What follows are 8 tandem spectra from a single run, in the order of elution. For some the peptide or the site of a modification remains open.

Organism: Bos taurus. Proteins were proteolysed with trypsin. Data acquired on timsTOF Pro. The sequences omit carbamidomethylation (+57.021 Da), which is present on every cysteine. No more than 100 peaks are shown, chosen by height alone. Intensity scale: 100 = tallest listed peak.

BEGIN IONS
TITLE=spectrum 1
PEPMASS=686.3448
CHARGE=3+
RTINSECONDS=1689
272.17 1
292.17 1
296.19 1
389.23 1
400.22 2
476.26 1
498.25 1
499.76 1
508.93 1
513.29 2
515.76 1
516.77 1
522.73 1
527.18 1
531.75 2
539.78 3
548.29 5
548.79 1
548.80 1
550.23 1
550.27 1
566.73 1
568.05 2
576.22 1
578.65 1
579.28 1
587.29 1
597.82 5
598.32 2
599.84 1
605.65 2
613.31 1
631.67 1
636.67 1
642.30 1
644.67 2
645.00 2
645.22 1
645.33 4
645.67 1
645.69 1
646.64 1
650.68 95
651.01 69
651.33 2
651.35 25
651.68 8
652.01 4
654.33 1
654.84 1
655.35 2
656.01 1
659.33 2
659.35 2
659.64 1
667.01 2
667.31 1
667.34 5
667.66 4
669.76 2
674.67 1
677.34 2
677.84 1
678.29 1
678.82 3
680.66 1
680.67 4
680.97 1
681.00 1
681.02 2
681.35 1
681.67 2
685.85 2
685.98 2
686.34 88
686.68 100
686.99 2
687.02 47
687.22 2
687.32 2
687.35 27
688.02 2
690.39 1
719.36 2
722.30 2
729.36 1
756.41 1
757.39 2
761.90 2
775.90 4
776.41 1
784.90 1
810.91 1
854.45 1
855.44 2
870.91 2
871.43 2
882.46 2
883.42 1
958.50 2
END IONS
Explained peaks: b10-NH3^2 539.78, b10^2 548.29, b10^2 iso1 548.79, y9^2 550.27, b11^2 597.82, b11^2 iso1 598.32, y11^2 642.30, b12^2 654.84, b12^2 iso1 655.35, y17^3 667.34, p-NH3^3 680.67, p-NH3^3 iso1 681.00, p^3 686.34, p^3 iso1 686.68, p^3 iso2 687.02, p^3 iso3 687.35, b13^2 719.36, b7-H2O 756.41, b7-NH3 757.39, b14^2 775.90, b14^2 iso1 776.41, b8-NH3 854.45, b9 958.50
Putative IDs:
  GSVFLRNPSHVNELCSP[Oxidation]K - 0.25

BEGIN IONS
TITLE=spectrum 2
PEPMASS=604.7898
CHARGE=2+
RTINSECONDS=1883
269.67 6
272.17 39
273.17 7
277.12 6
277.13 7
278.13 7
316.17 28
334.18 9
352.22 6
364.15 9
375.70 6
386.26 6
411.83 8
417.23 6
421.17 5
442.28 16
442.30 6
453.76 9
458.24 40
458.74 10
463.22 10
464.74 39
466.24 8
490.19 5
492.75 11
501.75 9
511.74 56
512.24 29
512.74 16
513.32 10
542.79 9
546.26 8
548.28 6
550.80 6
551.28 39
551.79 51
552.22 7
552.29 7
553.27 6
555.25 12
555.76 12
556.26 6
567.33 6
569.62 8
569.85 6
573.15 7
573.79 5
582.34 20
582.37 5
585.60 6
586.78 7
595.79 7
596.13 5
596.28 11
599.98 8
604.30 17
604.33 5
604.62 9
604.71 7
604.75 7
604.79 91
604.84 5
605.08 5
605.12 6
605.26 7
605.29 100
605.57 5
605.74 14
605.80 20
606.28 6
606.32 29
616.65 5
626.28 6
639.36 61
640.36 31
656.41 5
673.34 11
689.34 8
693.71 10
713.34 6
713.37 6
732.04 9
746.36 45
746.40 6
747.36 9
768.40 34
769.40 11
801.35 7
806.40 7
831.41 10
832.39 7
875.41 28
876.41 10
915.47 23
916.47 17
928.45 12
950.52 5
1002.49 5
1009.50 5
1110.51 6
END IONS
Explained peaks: no assignments
Putative IDs: no confident match

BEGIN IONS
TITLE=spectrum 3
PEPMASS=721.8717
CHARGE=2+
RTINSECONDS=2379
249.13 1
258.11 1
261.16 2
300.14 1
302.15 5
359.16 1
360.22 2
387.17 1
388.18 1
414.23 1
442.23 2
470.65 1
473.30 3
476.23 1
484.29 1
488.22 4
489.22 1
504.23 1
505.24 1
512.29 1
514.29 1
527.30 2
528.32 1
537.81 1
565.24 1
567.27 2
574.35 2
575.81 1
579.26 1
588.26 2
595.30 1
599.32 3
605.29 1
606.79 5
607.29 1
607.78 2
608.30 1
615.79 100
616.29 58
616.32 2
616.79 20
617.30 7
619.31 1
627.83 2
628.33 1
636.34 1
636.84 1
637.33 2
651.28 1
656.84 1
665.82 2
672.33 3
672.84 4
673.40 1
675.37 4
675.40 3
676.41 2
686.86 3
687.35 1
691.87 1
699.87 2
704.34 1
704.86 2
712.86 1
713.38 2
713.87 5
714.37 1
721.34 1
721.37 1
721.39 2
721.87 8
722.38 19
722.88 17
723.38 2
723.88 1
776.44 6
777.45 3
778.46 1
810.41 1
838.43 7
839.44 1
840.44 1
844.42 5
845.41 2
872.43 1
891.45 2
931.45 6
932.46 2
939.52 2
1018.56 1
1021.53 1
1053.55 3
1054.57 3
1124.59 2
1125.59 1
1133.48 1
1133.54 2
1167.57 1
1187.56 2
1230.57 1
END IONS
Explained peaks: int. PW[Oxidation] 300.14, int. PW[Oxidation]S 387.17, a4 484.29, b4 512.29, y9^2 567.27, b5 599.32, y10-H2O^2 606.79, y10-H2O^2 iso1 607.29, y10^2 615.79, y10^2 iso1 616.29, y10^2 iso2 616.79, y10^2 iso3 617.30, y11^2 672.33, p-H2O^2 712.86, p^2 721.87, y7 844.42, y8 931.45, b10 1167.57, y10 1230.57
Putative IDs:
  VLPW[Oxidation]SPEEVNTR - 0.65

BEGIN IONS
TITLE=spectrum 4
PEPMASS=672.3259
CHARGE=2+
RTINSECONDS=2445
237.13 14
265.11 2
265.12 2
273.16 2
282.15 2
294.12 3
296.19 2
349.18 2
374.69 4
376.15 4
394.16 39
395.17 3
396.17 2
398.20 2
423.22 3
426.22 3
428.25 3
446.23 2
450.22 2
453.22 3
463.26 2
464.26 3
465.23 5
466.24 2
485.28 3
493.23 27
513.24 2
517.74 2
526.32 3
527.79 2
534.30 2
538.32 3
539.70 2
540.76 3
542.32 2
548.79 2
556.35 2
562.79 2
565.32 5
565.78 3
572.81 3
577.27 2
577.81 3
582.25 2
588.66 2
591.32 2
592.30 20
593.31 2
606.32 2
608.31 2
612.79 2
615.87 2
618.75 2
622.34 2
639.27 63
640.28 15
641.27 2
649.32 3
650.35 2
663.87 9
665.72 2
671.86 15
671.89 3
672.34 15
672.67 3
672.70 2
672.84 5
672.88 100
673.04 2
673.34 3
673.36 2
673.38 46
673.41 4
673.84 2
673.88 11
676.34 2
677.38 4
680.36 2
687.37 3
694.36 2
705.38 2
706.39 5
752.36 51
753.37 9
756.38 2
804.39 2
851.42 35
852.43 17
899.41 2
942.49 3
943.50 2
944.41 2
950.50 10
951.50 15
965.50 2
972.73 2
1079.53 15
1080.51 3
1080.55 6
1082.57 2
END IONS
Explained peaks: a2 237.13, b2 265.12, b3-H2O 376.15, b3 394.16, b3 iso1 395.17, y7^2 426.22, y3 453.22, a4 465.23, a4 iso1 466.24, b4 493.23, y4 582.25, b5 592.30, y10-H2O^2 612.79, y5 639.27, y5 iso1 640.28, b6-H2O 687.37, b6 705.38, y6 752.36, y7 851.42, y7 iso1 852.43, y8 950.50, y9 1079.53, y9 iso1 1080.55
Putative IDs:
  TYQ[Deamidated]VVLGEYDR - 0.99
Formula: C60H90N14O21

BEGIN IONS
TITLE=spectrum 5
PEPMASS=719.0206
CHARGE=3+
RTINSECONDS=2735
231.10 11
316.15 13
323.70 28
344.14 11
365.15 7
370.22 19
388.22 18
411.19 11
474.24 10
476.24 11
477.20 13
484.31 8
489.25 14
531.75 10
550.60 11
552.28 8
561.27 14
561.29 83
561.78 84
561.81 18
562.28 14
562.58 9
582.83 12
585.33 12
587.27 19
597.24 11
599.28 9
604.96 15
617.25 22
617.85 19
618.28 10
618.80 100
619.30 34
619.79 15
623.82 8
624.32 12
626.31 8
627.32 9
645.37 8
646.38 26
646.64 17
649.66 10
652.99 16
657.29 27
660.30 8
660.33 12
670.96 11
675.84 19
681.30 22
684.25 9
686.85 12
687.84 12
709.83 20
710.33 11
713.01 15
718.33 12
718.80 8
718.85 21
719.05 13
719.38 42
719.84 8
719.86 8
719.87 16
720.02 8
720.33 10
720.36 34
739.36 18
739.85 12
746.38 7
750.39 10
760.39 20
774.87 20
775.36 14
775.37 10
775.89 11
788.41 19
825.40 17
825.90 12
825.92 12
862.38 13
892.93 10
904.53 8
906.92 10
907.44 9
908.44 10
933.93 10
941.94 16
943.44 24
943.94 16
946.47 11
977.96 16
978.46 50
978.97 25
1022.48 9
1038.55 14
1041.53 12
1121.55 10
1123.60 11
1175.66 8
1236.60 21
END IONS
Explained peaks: y3 474.24, y11^2 623.82, y11^2 iso1 624.32, b7-H2O 660.33, p-H2O^3 713.01, y13^2 739.36, y14^2 774.87, y14^2 iso1 775.37, y15^2 825.40, y15^2 iso1 825.90, y16^2 906.92, y17-NH3^2 933.93, y18^2 977.96
Putative IDs:
  SLAAYTAACQAAGM[Oxidation]AVKPW[Oxidation]R - 0.30
  SLAAYTAACQAAGM[Oxidation]AVKP[Oxidation]WR - 0.10

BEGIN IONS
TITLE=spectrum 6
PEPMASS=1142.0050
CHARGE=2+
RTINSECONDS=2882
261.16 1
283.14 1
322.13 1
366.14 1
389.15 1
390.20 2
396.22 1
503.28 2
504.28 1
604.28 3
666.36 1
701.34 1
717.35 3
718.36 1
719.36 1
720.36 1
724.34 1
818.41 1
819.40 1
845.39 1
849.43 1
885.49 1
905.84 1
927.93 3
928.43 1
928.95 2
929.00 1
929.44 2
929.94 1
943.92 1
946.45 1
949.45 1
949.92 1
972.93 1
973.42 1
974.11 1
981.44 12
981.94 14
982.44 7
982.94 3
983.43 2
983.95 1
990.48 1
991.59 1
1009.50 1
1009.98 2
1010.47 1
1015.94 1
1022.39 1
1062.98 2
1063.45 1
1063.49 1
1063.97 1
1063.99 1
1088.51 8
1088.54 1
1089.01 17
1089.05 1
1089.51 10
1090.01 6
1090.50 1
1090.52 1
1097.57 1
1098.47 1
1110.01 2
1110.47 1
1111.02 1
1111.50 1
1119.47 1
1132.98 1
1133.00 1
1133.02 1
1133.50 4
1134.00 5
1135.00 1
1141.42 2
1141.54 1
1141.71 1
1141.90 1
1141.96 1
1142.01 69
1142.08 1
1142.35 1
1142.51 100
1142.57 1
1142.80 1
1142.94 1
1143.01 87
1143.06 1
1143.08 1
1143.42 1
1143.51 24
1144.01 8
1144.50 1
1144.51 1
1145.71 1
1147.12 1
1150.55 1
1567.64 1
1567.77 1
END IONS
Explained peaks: no assignments
Putative IDs: unknown

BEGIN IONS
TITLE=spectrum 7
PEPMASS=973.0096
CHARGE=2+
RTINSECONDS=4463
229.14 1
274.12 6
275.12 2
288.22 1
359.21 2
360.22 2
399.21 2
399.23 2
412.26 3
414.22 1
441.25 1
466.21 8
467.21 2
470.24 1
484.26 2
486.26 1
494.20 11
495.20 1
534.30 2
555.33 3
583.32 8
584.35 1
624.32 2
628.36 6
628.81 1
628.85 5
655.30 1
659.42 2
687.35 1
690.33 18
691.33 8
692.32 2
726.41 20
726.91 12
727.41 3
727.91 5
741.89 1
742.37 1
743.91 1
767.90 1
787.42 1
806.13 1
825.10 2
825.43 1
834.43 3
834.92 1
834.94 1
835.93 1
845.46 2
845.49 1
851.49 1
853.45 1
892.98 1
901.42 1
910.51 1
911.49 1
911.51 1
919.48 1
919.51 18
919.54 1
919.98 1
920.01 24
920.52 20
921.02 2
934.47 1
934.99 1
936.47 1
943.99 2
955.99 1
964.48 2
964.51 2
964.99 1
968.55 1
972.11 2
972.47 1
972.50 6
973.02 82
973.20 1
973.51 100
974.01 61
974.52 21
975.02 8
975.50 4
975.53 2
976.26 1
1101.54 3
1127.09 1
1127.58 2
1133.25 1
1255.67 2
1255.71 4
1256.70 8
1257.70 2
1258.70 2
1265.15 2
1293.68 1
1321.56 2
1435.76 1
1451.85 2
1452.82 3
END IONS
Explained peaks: no assignments
Putative IDs: no peptide assigned

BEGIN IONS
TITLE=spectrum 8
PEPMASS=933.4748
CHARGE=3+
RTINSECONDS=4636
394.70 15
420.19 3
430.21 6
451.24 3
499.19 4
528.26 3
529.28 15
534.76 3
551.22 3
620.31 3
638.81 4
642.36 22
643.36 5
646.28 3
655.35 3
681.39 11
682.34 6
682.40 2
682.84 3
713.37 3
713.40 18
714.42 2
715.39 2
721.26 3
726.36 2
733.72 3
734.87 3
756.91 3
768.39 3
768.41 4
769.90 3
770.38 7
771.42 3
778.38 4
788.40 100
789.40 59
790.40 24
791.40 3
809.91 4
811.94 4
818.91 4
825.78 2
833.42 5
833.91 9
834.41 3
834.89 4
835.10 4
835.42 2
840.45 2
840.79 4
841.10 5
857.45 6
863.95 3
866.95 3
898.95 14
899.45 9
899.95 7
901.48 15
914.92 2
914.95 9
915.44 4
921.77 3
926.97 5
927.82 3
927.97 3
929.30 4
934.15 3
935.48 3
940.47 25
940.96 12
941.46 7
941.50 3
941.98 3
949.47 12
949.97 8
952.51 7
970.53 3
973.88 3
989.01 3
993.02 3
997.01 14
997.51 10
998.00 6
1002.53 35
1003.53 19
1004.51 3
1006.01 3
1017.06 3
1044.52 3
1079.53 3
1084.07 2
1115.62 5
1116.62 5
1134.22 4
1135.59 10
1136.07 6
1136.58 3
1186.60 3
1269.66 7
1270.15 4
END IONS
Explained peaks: y7^2 394.70, y3 420.19, b4 430.21, y8^2 451.24, b5 529.28, y5 620.31, b6 642.36, b6 iso1 643.36, b7 713.40, y7-H2O 770.38, y7 788.40, y7 iso1 789.40, y7 iso2 790.40, y7 iso3 791.40, y15^2 833.42, b9 857.45, y8 901.48, y16^2 914.95, y16^2 iso1 915.44, b10-H2O 952.51, b10 970.53, y9 1002.53, y9 iso1 1003.53, y18-H2O^2 1006.01, y10 1115.62, y10 iso1 1116.62, y21^2 1135.59
Putative IDs:
  NFPAVLAGSLYTM[Oxidation]SSQLTLPASLCP[Oxidation]K - 0.60